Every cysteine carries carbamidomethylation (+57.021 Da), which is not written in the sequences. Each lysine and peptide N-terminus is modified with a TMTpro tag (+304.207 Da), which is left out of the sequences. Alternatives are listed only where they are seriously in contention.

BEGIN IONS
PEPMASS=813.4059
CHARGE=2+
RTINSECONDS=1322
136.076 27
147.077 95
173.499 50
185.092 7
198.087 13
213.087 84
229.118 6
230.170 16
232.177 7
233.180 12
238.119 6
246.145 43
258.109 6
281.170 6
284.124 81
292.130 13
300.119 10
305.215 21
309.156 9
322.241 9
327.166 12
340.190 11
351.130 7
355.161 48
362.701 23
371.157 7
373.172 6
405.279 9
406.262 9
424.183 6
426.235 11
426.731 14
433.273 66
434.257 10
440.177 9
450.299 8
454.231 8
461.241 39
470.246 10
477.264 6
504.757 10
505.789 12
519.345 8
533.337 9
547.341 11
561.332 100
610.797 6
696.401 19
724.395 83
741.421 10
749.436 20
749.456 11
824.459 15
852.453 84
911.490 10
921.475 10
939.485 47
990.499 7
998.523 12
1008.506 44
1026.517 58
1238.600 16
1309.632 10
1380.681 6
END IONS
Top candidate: QQYQSSPDAAVQ
How sure: 99%
Could also be: none close
PTMs: only the fixed ones; Formula: C63[13C]7H109N17[15N]2O25; Calculated monoisotopic mass: 1624.8018 Da; Share of listed intensity explained: 72%; Backbone bonds with an ion: 10 of 11; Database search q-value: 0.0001; From protein: 3-phosphoinositide-dependent protein kinase 1 (Pdpk1, O55173); Protein positions: 548-559; Neutral mass: 1624.797 Da; Order not shown by the fragments: P7-D8
Fragment matches:
immonium Y	136.076
y1	147.077
internal SP	185.092
internal PD	213.087
y2-17	229.118
y2	246.145
internal DAA	258.109
internal PDA	284.124
internal QY	292.130
internal SPD	300.119
tag ion	305.215
internal PDAA	355.161
internal SPDA	371.157
a1	405.279
b1	433.273
internal PDAAV	454.231
a2	533.337
b2	561.332
a3	696.401
b3	724.395
a4	824.459
b4	852.453
a5	911.490
b5-18	921.475
b5	939.485
a6	998.523
b6-18	1008.506
b6	1026.517
b8	1238.600
b9	1309.632
b10	1380.681

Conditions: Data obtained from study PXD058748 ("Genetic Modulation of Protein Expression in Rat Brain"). Taxonomy: Rattus norvegicus. Sample conditions: material: whole brain. The digest was prepared with trypsin. Instrument: Orbitrap Fusion; fragmentation: HCD.